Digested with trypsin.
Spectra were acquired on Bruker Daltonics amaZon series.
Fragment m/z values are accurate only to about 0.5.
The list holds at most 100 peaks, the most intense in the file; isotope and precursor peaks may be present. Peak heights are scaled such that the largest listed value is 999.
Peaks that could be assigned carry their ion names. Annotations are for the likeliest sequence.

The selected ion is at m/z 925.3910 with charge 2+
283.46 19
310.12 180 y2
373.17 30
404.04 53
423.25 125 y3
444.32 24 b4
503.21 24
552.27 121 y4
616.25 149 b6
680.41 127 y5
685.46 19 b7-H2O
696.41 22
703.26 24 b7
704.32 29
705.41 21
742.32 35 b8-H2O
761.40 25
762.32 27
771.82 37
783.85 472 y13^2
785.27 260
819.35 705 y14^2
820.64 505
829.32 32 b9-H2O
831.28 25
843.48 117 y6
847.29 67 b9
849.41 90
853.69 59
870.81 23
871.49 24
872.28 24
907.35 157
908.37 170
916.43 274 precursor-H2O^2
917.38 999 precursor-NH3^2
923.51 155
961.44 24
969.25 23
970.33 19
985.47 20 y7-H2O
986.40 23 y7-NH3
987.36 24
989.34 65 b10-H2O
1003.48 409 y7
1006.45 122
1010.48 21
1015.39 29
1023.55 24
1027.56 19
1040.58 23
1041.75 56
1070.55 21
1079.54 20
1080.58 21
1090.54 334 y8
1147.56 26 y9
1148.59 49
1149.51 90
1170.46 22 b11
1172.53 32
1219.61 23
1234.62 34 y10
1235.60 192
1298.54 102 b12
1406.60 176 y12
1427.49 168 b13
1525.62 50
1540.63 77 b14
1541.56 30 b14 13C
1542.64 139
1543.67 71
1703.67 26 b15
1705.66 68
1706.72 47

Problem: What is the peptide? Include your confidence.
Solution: IVAC[Carbamidomethyl]GDSGSC[Carbamidomethyl]YQEIYK, probability 0.99